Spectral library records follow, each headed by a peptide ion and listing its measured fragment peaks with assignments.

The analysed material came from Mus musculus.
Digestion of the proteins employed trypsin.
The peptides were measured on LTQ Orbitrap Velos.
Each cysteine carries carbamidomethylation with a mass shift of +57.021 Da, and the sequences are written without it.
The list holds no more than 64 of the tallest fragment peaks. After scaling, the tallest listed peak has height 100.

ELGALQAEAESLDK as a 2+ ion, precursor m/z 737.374
101.071 5 imm. Q
102.055 14 a1
110.071 9
129.066 11 internal-GA
129.102 14 y1-H2O
130.086 7 y1-NH3
131.118 8
147.076 10
147.113 17 y1
155.082 6
157.133 7 internal-AL-CO
170.118 4
171.113 7 internal-LG
183.076 7 internal-AE-H2O
185.128 5 internal-AL
197.128 39
200.103 6 internal-QA
201.087 30 internal-AE
201.124 4 internal-SL
215.139 100 a2
217.082 5 internal-ES
225.123 70 b2-H2O
226.130 4
242.150 41 internal-LQ
243.134 21 b2
244.128 6 y2-H2O
254.150 36
258.109 4
262.140 40 y2
269.149 6
270.108 8 internal-AES-H2O
272.124 10 internal-AEA
282.145 32 b3-H2O
288.119 11 internal-AES
300.155 31 b3
311.134 6 internal-QAE-H2O
312.118 17
313.187 8 internal-ALQ
316.151 6 internal-SLD
325.187 33
329.145 11 internal-QAE
343.197 10 a4
353.182 41 b4-H2O
371.192 17 b4
375.224 20 y3
383.158 13
399.150 7
400.184 5 internal-QAEA
401.166 6 internal-AEAE
441.235 18
462.256 47 y4
466.267 7 b5-H2O
486.736 5 y9-H2O++
573.288 9 y5-H2O
591.298 18 y5
662.336 30 y6
773.367 6 y7-H2O
791.379 19 y7
862.415 40 y8
972.460 7 y9-H2O
973.448 23 y9-NH3
990.473 13 y9
1103.554 11 y10
1231.617 7 y12
Conf.: 0.99